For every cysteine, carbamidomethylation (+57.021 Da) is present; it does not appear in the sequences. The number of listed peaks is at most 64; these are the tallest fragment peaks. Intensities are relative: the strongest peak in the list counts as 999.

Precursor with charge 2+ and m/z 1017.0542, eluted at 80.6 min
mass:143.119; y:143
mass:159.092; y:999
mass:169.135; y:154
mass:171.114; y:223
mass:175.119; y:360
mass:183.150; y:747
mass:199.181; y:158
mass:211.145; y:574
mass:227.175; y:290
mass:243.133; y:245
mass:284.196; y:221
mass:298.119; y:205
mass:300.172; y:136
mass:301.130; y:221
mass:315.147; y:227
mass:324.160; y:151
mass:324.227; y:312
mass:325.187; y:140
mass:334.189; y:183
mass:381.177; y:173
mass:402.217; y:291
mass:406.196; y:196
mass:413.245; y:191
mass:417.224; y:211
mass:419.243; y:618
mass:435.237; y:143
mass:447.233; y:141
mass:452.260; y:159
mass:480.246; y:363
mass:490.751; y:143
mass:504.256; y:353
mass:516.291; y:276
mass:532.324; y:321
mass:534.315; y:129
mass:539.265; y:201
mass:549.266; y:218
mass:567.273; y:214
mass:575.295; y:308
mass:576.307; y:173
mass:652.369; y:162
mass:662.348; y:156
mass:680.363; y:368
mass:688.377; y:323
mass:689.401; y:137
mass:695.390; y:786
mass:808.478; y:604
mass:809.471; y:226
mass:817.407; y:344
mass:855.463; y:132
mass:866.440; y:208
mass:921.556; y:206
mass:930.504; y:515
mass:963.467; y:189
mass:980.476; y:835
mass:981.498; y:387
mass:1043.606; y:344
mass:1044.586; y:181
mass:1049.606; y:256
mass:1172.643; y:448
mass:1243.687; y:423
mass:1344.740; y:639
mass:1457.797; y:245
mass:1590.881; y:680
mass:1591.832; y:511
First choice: AVLEYLTAEILELAGNASR [0.99]
Mods: none; Mass error: +4.8 ppm; Organism: Homo sapiens; Observed mass: 2032.094 Da; Residues whose order the peaks leave open: A1-V2, N16-S18
Fragment assignments: 143.119 is a2, 171.114 is b2, 175.119 is y1, 284.196 is b3, 413.245 is b4, 447.233 is y4, 504.256 is y5, 575.295 is y6, 576.307 is b5, 688.377 is y7, 689.401 is b6, 817.407 is y8, 866.440 is y16-H2O 2+, 930.504 is y9, 1043.606 is y10, 1172.643 is y11, 1243.687 is y12, 1344.740 is y13, 1457.797 is y14

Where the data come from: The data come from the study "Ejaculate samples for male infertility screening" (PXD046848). Sample from Homo sapiens. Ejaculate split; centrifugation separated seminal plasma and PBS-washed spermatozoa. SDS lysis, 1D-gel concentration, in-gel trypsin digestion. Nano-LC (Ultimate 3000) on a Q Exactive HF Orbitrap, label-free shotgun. Experimental condition: material: spermatozoa; clinical group: healthy normozoospermic fertile. Digest: trypsin. The instrument was Q Exactive HF.